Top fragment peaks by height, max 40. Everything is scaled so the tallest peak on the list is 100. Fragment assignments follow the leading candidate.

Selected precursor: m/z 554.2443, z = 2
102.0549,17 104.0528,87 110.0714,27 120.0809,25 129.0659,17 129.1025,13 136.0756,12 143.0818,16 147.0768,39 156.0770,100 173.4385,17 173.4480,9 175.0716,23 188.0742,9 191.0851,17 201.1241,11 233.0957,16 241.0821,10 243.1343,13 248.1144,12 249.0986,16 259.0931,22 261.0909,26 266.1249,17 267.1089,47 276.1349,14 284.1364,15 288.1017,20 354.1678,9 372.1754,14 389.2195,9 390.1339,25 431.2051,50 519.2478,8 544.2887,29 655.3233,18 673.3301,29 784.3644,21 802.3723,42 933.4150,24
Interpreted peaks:
m/z 156.0770: y1
m/z 104.0528: imm(M)
m/z 431.2051: y3
m/z 267.1089: y2-NH3
m/z 802.3723: y6
m/z 147.0768: a2
m/z 544.2887: y4
m/z 673.3301: y5
m/z 110.0714: imm(H)
m/z 261.0909: int(ME)
m/z 390.1339: int(MEE)
m/z 120.0809: imm(F)
m/z 933.4150: y7
m/z 175.0716: b2
m/z 259.0931: int(EE)
m/z 784.3644: y6-H2O
m/z 288.1017: b3-H2O
m/z 655.3233: y5-H2O
m/z 102.0549: imm(E)
m/z 266.1249: y2-H2O
m/z 233.0957: int(ME-CO)
m/z 284.1364: y2
m/z 276.1349: int(FQ)
m/z 372.1754: int(EEI)
m/z 243.1343: int(EI)
m/z 241.0821: int(EE-H2O)
m/z 389.2195: int(IFQ)
m/z 354.1678: int(EEI-H2O)
m/z 519.2478: int(EEIF)
Putative peptide: SSMEEIFQH (confidence 0.99)
Molecular formula: C47H70N12O17S
Calculated monoisotopic mass: 1106.4703 Da
Mass error: +3.4 ppm
Matched intensity: 84%
Bonds covered: 7 of 8
Observed mass: 1106.474 Da

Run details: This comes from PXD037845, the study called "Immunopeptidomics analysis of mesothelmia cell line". Organism(s): Homo sapiens. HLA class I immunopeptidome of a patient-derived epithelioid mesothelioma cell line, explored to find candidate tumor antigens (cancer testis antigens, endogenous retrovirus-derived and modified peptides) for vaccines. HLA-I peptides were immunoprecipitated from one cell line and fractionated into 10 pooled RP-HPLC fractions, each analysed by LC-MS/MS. The peptides went into the measurement without being digested by a protease. Data acquired on Orbitrap Fusion.